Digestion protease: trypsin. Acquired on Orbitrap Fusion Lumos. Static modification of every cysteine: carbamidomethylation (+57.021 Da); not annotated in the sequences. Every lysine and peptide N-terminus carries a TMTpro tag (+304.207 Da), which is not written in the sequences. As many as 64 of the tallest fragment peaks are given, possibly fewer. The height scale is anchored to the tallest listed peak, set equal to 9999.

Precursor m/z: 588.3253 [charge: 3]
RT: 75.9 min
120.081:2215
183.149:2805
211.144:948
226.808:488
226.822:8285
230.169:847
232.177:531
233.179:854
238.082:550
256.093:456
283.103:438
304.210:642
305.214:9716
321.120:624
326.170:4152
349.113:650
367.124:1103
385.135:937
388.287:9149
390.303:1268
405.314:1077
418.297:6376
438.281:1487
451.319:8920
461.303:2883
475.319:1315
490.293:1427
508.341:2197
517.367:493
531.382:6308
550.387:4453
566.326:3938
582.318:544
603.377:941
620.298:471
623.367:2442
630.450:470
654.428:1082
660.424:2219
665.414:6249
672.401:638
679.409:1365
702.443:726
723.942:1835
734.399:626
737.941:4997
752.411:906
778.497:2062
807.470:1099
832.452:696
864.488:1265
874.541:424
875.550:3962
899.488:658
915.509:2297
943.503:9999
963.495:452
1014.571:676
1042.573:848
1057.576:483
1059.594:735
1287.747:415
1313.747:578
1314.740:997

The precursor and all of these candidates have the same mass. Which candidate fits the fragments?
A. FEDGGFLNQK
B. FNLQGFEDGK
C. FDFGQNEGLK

The answer is B, FNLQGFEDGK. Matches among the b and y ions: 1 for A, 8 for B and 1 for C.

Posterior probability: 0.99
Ion assignments:
120.081 → imm(F)
305.214 → intact tag
451.319 → y1
508.341 → y2
566.326 → b2
582.318 → precursor-H2O(3+)
623.367 → y3
679.409 → b3
734.399 → y4-H2O
752.411 → y4
807.470 → b4
864.488 → b5